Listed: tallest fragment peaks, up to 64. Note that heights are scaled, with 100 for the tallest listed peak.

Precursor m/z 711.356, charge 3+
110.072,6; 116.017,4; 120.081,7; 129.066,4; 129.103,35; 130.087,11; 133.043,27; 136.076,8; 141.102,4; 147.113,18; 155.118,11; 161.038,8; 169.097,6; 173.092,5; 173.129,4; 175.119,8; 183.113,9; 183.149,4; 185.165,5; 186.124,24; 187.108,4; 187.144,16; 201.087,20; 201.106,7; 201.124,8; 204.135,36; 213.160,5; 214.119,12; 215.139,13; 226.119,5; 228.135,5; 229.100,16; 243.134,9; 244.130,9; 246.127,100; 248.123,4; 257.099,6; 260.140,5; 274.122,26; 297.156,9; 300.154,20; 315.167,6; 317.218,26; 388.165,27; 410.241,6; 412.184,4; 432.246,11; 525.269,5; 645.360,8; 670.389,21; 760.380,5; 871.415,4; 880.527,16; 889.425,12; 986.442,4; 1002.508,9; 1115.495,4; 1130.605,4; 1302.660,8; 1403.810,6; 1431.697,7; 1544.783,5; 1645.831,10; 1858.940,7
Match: C[Carbamidomethyl]LNVTLEGDKIEDNVDIGK
ID confidence: 0.99
Modified residues: carbamidomethylation on C1 | Chemical formula: C89H150N24O34S | Explained intensity: 72% | Bond coverage: 15 of 18 | Observed mass: 2131.046 Da | Residues whose order the peaks leave open: C1-L2, G8-D9, N14-V15
Fragment matches:
110.072,6 [unknown]; 116.017,4 [unknown]; 120.081,7 [unknown]; 129.066,4 [unknown]; 129.103,35 [y1-H2O]; 130.087,11 [y1-NH3]; 133.043,27 [a1]; 136.076,8 [unknown]; 141.102,4 [unknown]; 147.113,18 [y1]; 155.118,11 [unknown]; 161.038,8 [unknown]; 169.097,6 [unknown]; 173.092,5 [unknown]; 173.129,4 [int(VT-CO)]; 175.119,8 [unknown]; 183.113,9 [int(VT-H2O)]; 183.149,4 [unknown]; 185.165,5 [unknown]; 186.124,24 [y2-H2O]; 187.108,4 [y2-NH3]; 187.144,16 [int(TL-CO)]; 201.087,20 [unknown]; 201.106,7 [unknown]; 201.124,8 [int(VT)]; 204.135,36 [y2]; 213.160,5 [unknown]; 214.119,12 [int(NV)]; 215.139,13 [int(TL)]; 226.119,5 [unknown]; 228.135,5 [int(LN)]; 229.100,16 [unknown]; 243.134,9 [int(LE)]; 244.130,9 [int(DK)]; 246.127,100 [a2]; 248.123,4 [unknown]; 257.099,6 [unknown]; 260.140,5 [unknown]; 274.122,26 [b2]; 297.156,9 [int(NVT-H2O)]; 300.154,20 [int(LEG)]; 315.167,6 [int(NVT)]; 317.218,26 [y3]; 388.165,27 [b3]; 410.241,6 [unknown]; 412.184,4 [unknown]; 432.246,11 [y4]; 525.269,5 [unknown]; 645.360,8 [y6]; 670.389,21 [unknown]; 760.380,5 [y7]; 871.415,4 [y8-H2O]; 880.527,16 [unknown]; 889.425,12 [y8]; 986.442,4 [unknown]; 1002.508,9 [y9]; 1115.495,4 [unknown]; 1130.605,4 [y10]; 1302.660,8 [y12]; 1403.810,6 [unknown]; 1431.697,7 [y13]; 1544.783,5 [y14]; 1645.831,10 [y15]; 1858.940,7 [y17]

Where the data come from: The study covers Spodoptera frugiperda and Trichoplusia ni. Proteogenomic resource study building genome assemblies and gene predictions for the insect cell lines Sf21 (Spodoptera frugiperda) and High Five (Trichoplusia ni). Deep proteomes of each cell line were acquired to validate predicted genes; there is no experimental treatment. Conditions of this sample: strain: Sf21; material: cells; extract: tryptic peptides, high pH reversed-phase prefractionated; method: MaxQuant Andromeda peak list, HCD FTMS. For digestion, trypsin was used. Fragments with a clear isotope pattern were recalculated as singly charged ions.